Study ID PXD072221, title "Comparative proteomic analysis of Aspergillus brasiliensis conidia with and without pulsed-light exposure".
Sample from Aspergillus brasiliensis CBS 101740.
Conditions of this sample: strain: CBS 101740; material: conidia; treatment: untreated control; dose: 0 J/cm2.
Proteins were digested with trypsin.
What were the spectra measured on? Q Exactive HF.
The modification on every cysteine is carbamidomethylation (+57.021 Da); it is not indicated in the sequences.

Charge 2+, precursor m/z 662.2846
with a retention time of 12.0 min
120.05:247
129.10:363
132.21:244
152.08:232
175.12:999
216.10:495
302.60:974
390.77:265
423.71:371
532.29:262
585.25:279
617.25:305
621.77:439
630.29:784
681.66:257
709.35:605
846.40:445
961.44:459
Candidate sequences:
  TNM[+15.9949]DHEEYLR (near certain)
Formula: C54H82N16O21S; Calculated mass: 1322.5561 Da; Share of listed intensity explained: 52%; Backbone bonds with an ion: 5 of 9; Taxon: Aspergillus brasiliensis; Precursor neutral mass: 1322.555 Da
Ion assignments:
m/z 175.12: y1
m/z 709.35: y5
m/z 846.40: y6
m/z 423.71: y6^2
m/z 961.44: y7
m/z 216.10: b2
m/z 630.29: p-CH4SO^2